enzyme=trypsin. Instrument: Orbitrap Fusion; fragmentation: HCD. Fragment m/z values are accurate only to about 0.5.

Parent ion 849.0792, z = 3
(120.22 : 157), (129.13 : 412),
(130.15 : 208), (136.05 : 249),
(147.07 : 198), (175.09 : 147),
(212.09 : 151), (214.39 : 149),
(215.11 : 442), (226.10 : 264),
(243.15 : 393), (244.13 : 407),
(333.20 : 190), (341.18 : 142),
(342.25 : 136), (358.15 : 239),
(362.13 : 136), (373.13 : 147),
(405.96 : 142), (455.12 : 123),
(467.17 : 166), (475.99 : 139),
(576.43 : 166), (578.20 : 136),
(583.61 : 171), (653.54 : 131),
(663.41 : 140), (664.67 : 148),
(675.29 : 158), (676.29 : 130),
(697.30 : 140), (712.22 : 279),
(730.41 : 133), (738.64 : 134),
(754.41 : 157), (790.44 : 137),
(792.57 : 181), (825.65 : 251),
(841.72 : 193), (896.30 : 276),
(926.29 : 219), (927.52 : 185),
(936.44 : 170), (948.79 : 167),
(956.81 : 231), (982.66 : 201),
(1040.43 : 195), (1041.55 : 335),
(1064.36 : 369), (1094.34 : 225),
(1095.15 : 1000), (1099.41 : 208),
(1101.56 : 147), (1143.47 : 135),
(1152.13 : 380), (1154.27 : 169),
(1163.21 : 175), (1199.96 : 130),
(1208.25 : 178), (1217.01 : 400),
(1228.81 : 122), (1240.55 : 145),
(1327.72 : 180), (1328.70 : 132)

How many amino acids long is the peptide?
The peptide has 22 residues.

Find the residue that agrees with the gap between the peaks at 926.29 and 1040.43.
They sit 114.14 apart, and that matches asparagine (N) (residue mass 114.04).

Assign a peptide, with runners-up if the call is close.
1) IEDPQIQAHWSSINDVYESSVK - very strong, 99%

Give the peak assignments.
{"y(1)-18": 129.13, "immonium Y": 136.05, "y(1)": 147.07, "a(2)": 215.11, "b(2)": 243.15, "y(3)": 333.20, "b(3)": 358.15, "b(4)": 455.12, "b(11)(2+)": 653.54, "b(12)(2+)": 697.30, "y(6)": 712.22, "y(8)": 926.29, "y(9)": 1040.43, "y(20)(2+)": 1152.13, "b(21)(2+)": 1199.96, "y(21)(2+)": 1217.01, "y(11)": 1240.55, "y(12)": 1327.72, "y(12)+i": 1328.70}